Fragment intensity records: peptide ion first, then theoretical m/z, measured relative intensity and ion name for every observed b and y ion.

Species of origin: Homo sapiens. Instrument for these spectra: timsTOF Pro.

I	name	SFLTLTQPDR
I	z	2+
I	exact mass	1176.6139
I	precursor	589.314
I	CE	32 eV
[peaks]
235.108; 25% (b2) | 348.192; 22% (b3) | 729.389; 25% (y6) | 830.437; 100% (y7) | 943.521; 33% (y8)

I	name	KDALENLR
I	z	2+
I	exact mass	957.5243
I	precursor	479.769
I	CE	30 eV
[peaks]
402.246; 45% (y3) | 428.250; 32% (b4) | 531.289; 32% (y4) | 557.293; 11% (b5) | 644.373; 43% (y5) | 671.336; 15% (b6) |
715.410; 82% (y6) | 784.420; 23% (b7) | 830.437; 100% (y7)

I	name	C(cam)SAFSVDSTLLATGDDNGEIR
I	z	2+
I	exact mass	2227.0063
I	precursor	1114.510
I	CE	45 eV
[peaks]
553.208; 66% (b5) | 588.310; 27% (y5) | 703.337; 31% (y6) | 875.385; 18% (y8) | 976.433; 100% (y9) | 1047.470; 49% (y10)